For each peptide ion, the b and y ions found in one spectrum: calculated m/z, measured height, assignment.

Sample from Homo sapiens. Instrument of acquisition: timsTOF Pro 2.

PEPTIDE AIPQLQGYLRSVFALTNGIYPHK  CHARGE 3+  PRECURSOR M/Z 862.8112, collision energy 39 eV
1201.653 (Intensität 100.0) <y21++>
381.224 (Intensität 95.9) <y3>
1153.126 (Intensität 55.9) <y20++>
521.788 (Intensität 52.7) <y9++>
544.288 (Intensität 50.9) <y4>
968.526 (Intensität 45.0) <y17++>
1473.821 (Intensität 44.6) <b13>
523.324 (Intensität 42.3) <b5>
651.382 (Intensität 41.9) <b6>
929.484 (Intensität 41.0) <y8>
965.531 (Intensität 39.6) <b18++>
737.414 (Intensität 37.8) <b13++>
1089.097 (Intensität 36.9) <y19++>
1140.652 (Intensität 36.5) <b10>
1032.555 (Intensität 29.7) <y18++>
1113.605 (Intensität 27.9) <y10>
1326.753 (Intensität 25.7) <b12>
1042.568 (Intensität 22.5) <y9>
1260.674 (Intensität 22.1) <y11>
828.436 (Intensität 20.7) <y7>
714.393 (Intensität 13.1) <y6>
557.306 (Intensität 12.2) <y10++>
801.941 (Intensität 10.4) <y14++>

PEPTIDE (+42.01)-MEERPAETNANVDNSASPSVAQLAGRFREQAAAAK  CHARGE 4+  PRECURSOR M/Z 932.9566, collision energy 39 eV
550.737 (Intensität 100.0) <b9++>
1171.505 (Intensität 93.5) <b10>
586.256 (Intensität 81.2) <b10++>
1015.051 (Intensität 77.3) <y20++>
936.016 (Intensität 76.6) <y18++>
979.532 (Intensität 76.0) <y19++>
756.334 (Intensität 74.0) <b6>
1115.588 (Intensität 68.8) <y22++>
850.863 (Intensität 68.2) <b15++>
692.812 (Intensität 64.9) <b12++>
1173.101 (Intensität 59.7) <y23++>
887.490 (Intensität 55.9) <y17++>
885.377 (Intensität 48.0) <b7>
886.381 (Intensität 44.8) <b16++>
588.245 (Intensität 41.6) <b4>
1279.657 (Intensität 37.7) <y25++>
986.425 (Intensität 32.5) <b8>
1222.636 (Intensität 30.5) <y24++>
1100.468 (Intensität 13.6) <b9>
1487.242 (Intensität 5.8) <y29++>

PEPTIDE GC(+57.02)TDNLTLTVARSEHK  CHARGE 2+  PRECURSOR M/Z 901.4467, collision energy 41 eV
661.261 (Intensität 100.0) <b6>
927.501 (Intensität 67.1) <y8>
727.385 (Intensität 65.7) <y6>
1040.585 (Intensität 57.7) <y9>
875.393 (Intensität 56.9) <b8>
1075.509 (Intensität 48.9) <b10>
1302.647 (Intensität 43.8) <b12>
1584.834 (Intensität 38.7) <y14>
1254.716 (Intensität 36.5) <y11>
1141.632 (Intensität 35.8) <y10>
762.309 (Intensität 21.9) <b7>

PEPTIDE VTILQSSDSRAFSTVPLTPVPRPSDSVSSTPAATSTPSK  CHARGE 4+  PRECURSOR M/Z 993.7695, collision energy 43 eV
1190.621 (Intensität 100.0) <y24++>
796.918 (Intensität 88.5) <b15++>
901.986 (Intensität 82.3) <b17++>
952.510 (Intensität 81.5) <b18++>
1142.095 (Intensität 80.0) <y23++>
653.344 (Intensität 72.3) <b12++>
1085.553 (Intensität 65.4) <y22++>
642.382 (Intensität 61.5) <b6>
1320.664 (Intensität 56.9) <y14>
844.441 (Intensität 55.4) <b8>
1035.029 (Intensität 50.0) <y21++>
859.452 (Intensität 33.8) <y9>
555.350 (Intensität 27.7) <b5>
1047.532 (Intensität 16.1) <y11>
1592.828 (Intensität 9.2) <b15>
310.666 (Intensität 6.9) <y6++>
1392.712 (Intensität 6.9) <b13>

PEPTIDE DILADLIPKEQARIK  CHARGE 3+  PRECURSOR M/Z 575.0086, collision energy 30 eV
747.954 (Intensität 100.0) <y13++>
691.412 (Intensität 75.8) <y12++>
485.296 (Intensität 46.0) <y8++>
655.893 (Intensität 39.4) <y11++>
969.584 (Intensität 36.9) <y8>
342.202 (Intensität 18.0) <b3>
413.239 (Intensität 13.2) <b4>
598.380 (Intensität 13.0) <y10++>
229.118 (Intensität 10.7) <b2>
872.531 (Intensität 9.9) <y7>
541.838 (Intensität 7.5) <y9++>
641.350 (Intensität 7.0) <b6>
436.769 (Intensität 5.1) <y7++>
732.414 (Intensität 4.3) <b13++>
1108.625 (Intensität 3.4) <b10>
615.394 (Intensität 3.3) <y5>
1310.779 (Intensität 3.3) <y11>
744.436 (Intensität 3.1) <y6>
1082.668 (Intensität 2.5) <y9>
754.435 (Intensität 2.1) <b7>
528.266 (Intensität 1.9) <b5>

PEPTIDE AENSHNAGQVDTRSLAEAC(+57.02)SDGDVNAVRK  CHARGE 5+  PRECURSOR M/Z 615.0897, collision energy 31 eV
343.719 (Intensität 100.0) <y6++>
974.979 (Intensität 96.0) <y18++>
724.301 (Intensität 93.7) <b7>
327.136 (Intensität 88.2) <b6++>
473.319 (Intensität 84.2) <y4>
710.828 (Intensität 82.7) <y13++>
746.346 (Intensität 71.6) <y14++>
315.130 (Intensität 70.1) <b3>
686.431 (Intensität 69.3) <y6>
587.362 (Intensität 66.9) <y5>
909.381 (Intensität 50.4) <b9>
790.874 (Intensität 48.8) <b15++>
487.257 (Intensität 10.2) <y9++>